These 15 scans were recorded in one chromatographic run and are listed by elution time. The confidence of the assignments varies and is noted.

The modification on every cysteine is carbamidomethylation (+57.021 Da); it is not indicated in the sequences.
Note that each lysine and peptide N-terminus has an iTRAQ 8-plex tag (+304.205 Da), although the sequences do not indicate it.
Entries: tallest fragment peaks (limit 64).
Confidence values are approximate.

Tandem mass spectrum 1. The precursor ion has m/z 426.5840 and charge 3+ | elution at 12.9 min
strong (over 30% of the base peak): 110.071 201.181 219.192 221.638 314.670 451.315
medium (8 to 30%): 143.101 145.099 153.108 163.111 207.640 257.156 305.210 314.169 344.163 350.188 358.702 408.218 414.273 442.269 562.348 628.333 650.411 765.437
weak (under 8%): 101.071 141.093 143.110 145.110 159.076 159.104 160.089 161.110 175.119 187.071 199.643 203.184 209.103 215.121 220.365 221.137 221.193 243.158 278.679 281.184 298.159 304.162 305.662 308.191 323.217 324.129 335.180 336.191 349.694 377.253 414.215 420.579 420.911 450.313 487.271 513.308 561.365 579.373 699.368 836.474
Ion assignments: no assignments
Interpretation: none found

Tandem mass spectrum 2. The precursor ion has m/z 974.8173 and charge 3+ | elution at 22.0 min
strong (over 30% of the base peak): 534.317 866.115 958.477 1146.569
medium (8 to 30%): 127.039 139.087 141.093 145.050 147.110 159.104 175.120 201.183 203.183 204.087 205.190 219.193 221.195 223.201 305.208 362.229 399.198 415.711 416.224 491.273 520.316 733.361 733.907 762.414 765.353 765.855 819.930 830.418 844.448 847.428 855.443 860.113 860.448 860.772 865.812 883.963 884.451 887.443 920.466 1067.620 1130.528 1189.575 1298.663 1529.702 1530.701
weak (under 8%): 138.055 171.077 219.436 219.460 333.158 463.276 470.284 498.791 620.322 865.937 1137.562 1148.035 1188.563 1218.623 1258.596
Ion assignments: no assignments
Interpretation: unidentified

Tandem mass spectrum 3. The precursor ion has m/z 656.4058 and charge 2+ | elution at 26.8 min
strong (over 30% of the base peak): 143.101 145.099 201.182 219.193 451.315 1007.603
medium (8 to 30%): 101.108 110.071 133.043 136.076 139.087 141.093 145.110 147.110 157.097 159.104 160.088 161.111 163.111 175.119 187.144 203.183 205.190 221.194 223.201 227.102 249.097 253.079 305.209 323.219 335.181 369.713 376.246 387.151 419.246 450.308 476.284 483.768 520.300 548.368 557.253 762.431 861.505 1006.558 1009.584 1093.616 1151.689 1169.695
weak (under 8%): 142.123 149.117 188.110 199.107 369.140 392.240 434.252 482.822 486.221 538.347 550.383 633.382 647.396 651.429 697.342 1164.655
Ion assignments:
305.209 → whole tag
376.246 → b1
451.315 → y1
520.300 → b3
550.383 → y2
633.382 → b4
647.396 → precursor-H2O^2+
762.431 → b5
861.505 → b6
Interpretation: ASGIEVK
Reliability: medium, 65%
Not ruled out: ASGLEVK - very low, 5%; anything else - very low, 30%
Leucine and isoleucine cannot be told apart here.

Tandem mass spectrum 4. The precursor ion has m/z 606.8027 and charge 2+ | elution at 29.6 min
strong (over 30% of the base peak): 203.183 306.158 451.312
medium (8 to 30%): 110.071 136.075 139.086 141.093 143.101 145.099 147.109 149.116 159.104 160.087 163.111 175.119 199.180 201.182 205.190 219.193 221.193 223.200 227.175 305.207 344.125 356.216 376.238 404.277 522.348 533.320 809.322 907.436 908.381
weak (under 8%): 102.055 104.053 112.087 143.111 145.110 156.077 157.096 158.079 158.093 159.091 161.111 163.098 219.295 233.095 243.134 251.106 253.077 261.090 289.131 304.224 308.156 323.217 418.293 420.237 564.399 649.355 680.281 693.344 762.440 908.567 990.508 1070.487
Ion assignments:
102.055 → imm. E
104.053 → imm. M
112.087 → imm. R-NH3
158.093 → y1-NH3
175.119 → y1
289.131 → y2-NH3
306.158 → y2
404.277 → b1
533.320 → b2
680.281 → y5
693.344 → b3
809.322 → y6
907.436 → b5
Interpretation: VECVDMR
Reliability: low, 55%
Not ruled out: anything else - low, 45%

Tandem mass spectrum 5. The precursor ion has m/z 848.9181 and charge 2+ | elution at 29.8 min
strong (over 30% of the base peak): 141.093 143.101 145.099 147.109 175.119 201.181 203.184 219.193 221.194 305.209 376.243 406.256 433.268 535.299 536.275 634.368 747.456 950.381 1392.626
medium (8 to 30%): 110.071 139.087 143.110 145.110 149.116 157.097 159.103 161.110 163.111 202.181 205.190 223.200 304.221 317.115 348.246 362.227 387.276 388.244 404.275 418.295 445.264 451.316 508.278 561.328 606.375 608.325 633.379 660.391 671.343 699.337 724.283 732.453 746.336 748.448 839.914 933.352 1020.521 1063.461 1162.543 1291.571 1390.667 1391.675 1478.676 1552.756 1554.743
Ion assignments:
175.119 → y1
305.209 → whole tag
406.256 → b1
535.299 → b2
606.375 → a3
634.368 → b3
724.283 → y6
747.456 → b4
839.914 → precursor-H2O^2+
933.352 → y8-NH3
950.381 → y8
1063.461 → y9
1162.543 → y10
1291.571 → y11
Interpretation: TEVIPECTCGAR
Reliability: fairly high, 90%
Not ruled out: -
Chemical formula: C62[13C]7H117N20[15N]O24S2
Organism: Penaeus vannamei

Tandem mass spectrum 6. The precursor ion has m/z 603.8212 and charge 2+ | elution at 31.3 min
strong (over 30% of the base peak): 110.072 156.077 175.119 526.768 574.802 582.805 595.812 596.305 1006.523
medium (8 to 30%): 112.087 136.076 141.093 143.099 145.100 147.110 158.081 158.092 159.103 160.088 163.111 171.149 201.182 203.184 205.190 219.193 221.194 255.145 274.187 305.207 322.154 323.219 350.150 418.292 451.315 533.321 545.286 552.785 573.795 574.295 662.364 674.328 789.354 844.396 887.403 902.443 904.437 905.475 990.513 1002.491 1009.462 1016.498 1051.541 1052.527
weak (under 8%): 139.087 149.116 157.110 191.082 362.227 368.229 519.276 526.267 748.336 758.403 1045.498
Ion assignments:
112.087 → imm. R-NH3
157.110 → y1-H2O
158.092 → y1-NH3
175.119 → y1
368.229 → y3-NH3
418.292 → b1
533.321 → b2
545.286 → y4
662.364 → b3
674.328 → y5
789.354 → y6
Interpretation: LDECPLR
Reliability: low, 60%
Not ruled out: anything else - low, 40%

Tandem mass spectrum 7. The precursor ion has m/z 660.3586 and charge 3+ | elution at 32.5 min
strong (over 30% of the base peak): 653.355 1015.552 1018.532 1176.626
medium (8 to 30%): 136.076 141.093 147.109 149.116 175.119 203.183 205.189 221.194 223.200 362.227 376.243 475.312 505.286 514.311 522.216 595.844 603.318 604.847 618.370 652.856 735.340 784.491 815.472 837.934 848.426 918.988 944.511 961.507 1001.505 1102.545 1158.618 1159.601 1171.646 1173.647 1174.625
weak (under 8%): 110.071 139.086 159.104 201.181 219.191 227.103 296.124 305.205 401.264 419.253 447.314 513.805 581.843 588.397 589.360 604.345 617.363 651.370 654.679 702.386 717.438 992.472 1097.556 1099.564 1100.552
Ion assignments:
136.076 → imm. Y
175.119 → y1
419.253 → b1
589.360 → b3
654.679 → precursor-NH3^3+
992.472 → y8
Interpretation: NLGIERPSYENLNR
Reliability: very low, 30%
Not ruled out: anything else - medium, 70%

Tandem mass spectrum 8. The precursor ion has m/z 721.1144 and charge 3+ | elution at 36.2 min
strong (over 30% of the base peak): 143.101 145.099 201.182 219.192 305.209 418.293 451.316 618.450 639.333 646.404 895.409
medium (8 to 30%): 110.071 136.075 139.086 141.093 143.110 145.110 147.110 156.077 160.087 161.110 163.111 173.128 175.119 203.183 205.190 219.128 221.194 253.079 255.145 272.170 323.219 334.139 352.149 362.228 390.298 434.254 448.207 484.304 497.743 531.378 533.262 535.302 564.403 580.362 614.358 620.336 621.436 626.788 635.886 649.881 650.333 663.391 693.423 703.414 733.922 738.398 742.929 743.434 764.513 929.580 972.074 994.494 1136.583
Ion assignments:
136.075 → imm. Y
305.209 → whole tag
451.316 → y1
484.304 → b3^2+
535.302 → b2
564.403 → y2
614.358 → b5^2+
649.881 → b6^2+
733.922 → b8-H2O^2+
742.929 → b8^2+
743.434 → b8^2+ isotope
764.513 → y4
Interpretation: TEKPYAVSIIK
Reliability: fairly high, 90%
Not ruled out: -
Chemical formula: C79[13C]21H169N22[15N]3O26

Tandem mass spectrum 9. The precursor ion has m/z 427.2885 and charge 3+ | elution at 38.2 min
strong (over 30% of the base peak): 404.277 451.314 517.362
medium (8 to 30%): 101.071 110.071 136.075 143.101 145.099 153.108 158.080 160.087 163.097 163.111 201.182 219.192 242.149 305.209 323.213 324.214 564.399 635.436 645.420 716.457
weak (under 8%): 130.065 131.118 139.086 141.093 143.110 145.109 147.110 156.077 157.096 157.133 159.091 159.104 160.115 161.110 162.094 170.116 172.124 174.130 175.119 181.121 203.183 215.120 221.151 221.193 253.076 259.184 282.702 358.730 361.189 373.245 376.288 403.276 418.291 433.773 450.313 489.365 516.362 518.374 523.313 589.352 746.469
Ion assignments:
242.149 → int LGA
282.702 → y2^2+
305.209 → whole tag
403.276 → y5^2+
451.314 → y1
564.399 → y2
635.436 → y3
645.420 → b4
716.457 → b5
Interpretation: GLLGAIK
Reliability: very low, 20%
Not ruled out: GIIGAIK - very low, 20%; anything else - low, 60%
Leucine and isoleucine cannot be told apart here.

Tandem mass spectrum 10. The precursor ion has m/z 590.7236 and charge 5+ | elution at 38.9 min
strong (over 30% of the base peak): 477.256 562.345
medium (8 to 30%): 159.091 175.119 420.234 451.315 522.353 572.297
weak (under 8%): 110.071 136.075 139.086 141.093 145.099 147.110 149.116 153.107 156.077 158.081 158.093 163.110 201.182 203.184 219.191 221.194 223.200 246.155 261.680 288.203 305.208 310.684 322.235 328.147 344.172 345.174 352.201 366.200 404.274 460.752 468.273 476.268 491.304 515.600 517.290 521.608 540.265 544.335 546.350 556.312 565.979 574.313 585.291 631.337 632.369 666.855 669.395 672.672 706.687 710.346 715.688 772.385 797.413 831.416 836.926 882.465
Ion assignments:
110.071 → imm. H
261.680 → y2^2+
451.315 → y1
460.752 → b5^2+
517.290 → b6^2+
522.353 → y2
556.312 → b2
574.313 → b7^2+
631.337 → b8^2+
666.855 → b9^2+
669.395 → b3
672.672 → b15^3+
715.688 → b16^3+
772.385 → b18^3+
797.413 → b11^2+
882.465 → b13^2+
Interpretation: NHIHNLNNAFNVAHDELGIAK
Reliability: high, 99%
Not ruled out: -
Chemical formula: C116[13C]14H205N39[15N]2O37

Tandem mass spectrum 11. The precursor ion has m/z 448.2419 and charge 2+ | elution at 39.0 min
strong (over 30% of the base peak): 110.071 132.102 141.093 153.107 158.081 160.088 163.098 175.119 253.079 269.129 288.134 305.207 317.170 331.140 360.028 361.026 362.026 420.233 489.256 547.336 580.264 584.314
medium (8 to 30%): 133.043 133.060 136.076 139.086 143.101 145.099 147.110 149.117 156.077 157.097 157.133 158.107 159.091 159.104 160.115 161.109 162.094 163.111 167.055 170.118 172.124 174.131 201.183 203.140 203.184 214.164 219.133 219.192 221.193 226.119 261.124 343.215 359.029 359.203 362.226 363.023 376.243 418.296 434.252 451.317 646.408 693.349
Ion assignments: no assignments
Interpretation: not identified

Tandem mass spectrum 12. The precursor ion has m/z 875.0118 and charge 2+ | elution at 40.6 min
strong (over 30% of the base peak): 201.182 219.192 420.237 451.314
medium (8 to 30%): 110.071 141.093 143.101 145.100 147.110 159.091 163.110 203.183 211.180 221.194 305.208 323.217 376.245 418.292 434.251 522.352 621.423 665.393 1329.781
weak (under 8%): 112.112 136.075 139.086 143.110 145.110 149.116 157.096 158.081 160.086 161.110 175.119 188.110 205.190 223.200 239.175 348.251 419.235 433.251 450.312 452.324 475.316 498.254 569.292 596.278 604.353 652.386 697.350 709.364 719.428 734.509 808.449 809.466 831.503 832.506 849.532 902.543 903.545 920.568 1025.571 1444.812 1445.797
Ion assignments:
159.091 → imm. W
420.237 → b1
451.314 → y1
522.352 → y2
596.278 → int PPNTW
621.423 → y3
665.393 → y9^2+
709.364 → int PPNTWL
734.509 → y4
903.545 → y5-NH3
1329.781 → y9
Interpretation: DPPNTWLVAK
Reliability: medium, 75%
Not ruled out: anything else - very low, 25%

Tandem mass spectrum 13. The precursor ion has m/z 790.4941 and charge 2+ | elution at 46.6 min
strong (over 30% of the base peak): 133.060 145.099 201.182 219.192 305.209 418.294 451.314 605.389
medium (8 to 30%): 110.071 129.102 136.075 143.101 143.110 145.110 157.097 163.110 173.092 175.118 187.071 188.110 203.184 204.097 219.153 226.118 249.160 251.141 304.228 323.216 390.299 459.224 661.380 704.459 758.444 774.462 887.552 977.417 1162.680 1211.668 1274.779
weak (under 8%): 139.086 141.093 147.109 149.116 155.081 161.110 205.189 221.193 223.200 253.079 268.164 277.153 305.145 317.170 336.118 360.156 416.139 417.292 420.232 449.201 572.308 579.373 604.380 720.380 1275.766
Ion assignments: no assignments
Interpretation: none found

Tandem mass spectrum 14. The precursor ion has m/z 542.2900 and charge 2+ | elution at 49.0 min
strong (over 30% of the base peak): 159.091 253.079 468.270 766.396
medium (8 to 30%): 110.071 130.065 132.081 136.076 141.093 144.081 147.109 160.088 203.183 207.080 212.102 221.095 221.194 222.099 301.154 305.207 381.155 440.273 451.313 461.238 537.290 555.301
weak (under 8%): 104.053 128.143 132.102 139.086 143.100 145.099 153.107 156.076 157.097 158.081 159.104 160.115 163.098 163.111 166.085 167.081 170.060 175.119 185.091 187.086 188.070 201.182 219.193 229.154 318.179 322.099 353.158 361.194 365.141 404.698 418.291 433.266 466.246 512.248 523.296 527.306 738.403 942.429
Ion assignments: no assignments
Interpretation: unidentified

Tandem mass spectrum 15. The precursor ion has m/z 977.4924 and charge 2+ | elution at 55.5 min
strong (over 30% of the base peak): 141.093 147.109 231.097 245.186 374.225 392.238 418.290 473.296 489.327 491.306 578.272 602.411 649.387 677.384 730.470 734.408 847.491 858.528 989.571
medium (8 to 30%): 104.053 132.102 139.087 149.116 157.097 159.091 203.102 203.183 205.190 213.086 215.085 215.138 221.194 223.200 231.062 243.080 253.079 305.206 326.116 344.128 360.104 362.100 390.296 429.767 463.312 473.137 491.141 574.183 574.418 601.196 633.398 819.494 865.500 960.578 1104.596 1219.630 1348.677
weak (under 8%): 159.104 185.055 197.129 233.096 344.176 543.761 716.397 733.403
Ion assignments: no assignments
Interpretation: no reliable match

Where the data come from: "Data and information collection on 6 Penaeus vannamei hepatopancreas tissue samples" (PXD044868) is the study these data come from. organism=Penaeus vannamei. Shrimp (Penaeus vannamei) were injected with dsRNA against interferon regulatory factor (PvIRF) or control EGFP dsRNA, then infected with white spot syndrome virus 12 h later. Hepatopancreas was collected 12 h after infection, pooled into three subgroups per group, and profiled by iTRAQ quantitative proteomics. Sample details: material: hepatopancreas; treatment: white spot syndrome virus infection; time: 12 h post infection. The enzyme used for digestion was trypsin. Spectra from Q Exactive HF.